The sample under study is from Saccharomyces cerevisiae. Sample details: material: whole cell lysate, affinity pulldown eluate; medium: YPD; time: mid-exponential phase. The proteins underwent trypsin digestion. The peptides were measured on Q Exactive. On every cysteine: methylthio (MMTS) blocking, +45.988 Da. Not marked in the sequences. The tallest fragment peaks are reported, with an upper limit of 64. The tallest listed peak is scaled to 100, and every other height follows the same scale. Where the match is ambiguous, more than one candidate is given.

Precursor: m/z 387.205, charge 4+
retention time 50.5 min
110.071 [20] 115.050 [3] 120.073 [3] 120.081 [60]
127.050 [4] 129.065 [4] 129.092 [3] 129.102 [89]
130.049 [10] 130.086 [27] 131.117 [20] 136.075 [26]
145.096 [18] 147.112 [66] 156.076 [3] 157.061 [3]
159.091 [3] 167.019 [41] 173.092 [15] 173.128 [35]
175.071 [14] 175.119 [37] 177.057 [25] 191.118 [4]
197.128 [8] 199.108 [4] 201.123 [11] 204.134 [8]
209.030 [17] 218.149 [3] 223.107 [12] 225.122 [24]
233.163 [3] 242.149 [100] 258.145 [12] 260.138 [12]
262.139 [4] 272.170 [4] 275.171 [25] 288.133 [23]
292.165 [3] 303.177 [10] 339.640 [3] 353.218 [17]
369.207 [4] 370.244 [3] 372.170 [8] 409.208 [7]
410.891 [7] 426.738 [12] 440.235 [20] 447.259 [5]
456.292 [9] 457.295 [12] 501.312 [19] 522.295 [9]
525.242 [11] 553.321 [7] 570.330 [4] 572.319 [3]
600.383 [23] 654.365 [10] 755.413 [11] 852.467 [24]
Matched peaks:
175.119: y1 +R
303.177: y2 +Q
440.235: y3 +H
553.321: y4 +L
654.365: y5 +T
755.413: y6 +T
852.467: y7 +P
426.738: y7²⁺
572.319: y9²⁺ +YK
410.891: y10³⁺ +S
369.207: y6-H2O²⁺
175.071: a2
110.071: Imm-H
136.075: Imm-Y
Call: DSLSYKPTTLHQR (high)
Modifications: none | Formula: C67H108N20O22 | Theoretical neutral mass: 1544.7947 Da | Bond coverage: 9 of 12 | Protein: Oxysterol-binding protein homolog 3 (OSH3, P38713) | Taxon: Saccharomyces cerevisiae | Neutral mass: 1544.791 Da